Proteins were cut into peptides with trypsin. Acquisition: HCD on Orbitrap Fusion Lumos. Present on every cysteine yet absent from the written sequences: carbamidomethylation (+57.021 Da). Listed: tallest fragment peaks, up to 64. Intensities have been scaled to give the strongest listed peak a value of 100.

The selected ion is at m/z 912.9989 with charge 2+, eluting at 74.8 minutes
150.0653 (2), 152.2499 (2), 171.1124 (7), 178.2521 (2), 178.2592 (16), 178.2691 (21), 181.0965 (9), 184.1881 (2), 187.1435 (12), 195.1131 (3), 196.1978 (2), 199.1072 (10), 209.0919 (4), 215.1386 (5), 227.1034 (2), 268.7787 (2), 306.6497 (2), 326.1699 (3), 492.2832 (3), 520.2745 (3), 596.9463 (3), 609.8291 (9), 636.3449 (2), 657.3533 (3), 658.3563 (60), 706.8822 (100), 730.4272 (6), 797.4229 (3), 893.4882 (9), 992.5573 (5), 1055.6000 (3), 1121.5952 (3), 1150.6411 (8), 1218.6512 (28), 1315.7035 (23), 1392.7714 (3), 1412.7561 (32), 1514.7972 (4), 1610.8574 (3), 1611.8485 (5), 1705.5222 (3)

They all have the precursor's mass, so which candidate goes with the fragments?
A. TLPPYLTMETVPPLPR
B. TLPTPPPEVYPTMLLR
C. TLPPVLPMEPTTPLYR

Select B (TLPTPPPEVYPTMLLR).

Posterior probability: 99%
Annotated peaks: 171.1124 is PT-CO internal, 181.0965 is PT-H2O internal, 187.1435 is a2, 195.1131 is PP internal, 199.1072 is PT internal, 209.0919 is PE-H2O internal, 215.1386 is b2, 227.1034 is PE internal, 326.1699 is PEV internal, 492.2832 is b5-H2O, 520.2745 is PPPEV internal, 609.8291 is y10++, 658.3563 is y11++, 706.8822 is y12++, 730.4272 is y6, 797.4229 is y14-NH3++, 893.4882 is y7, 992.5573 is y8, 1121.5952 is y9, 1218.6512 is y10, 1315.7035 is y11, 1412.7561 is y12, 1610.8574 is y14, 1611.8485 is y14 13C